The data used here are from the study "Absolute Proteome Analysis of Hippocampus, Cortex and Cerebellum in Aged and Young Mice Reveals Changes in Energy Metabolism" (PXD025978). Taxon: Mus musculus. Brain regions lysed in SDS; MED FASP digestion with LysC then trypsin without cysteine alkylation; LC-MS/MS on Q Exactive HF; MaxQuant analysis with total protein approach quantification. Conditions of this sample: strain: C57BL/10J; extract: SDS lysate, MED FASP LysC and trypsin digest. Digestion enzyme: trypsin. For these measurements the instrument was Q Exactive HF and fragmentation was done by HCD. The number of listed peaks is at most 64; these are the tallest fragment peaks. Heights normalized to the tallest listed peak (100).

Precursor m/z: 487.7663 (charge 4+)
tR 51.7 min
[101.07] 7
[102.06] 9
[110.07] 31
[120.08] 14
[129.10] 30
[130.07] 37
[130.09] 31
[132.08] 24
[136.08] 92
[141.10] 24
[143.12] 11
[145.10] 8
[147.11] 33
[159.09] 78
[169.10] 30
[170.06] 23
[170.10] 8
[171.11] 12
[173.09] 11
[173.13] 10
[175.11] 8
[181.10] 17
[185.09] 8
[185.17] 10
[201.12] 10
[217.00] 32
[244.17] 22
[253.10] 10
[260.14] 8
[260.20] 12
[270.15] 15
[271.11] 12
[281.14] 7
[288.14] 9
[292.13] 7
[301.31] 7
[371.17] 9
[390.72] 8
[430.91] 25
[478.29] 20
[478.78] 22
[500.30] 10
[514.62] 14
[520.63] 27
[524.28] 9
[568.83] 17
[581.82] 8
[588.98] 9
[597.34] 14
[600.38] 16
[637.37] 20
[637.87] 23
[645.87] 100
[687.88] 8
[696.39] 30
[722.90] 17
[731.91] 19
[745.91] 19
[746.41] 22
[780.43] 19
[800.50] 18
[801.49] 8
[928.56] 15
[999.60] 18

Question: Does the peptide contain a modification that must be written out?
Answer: No, none to report.

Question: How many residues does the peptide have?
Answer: 18 residues long.

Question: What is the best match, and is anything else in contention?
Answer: WTTPATPGHAQSLSRLPK [0.99]

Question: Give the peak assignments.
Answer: 101.07: Q immonium, 110.07: H immonium, 129.10: y1-H2O, 130.09: y1-NH3, 141.10: int PA-CO, 145.10: int AT-CO, 147.11: y1, 159.09: W immonium, 169.10: int PA, 173.09: int AT, 173.13: int SL-CO, 201.12: int SL, 244.17: y2, 260.14: a2, 288.14: b2, 371.17: b3-H2O, 390.72: y15^4, 430.91: y12^3, 500.30: y9^2, 520.63: y15^3, 568.83: y10^2, 597.34: y11^2, 600.38: y5, 645.87: y12^2, 687.88: y13-NH3^2, 696.39: y13^2, 722.90: y14-H2O^2, 731.91: y14^2, 780.43: y15^2, 800.50: y7, 928.56: y8, 999.60: y9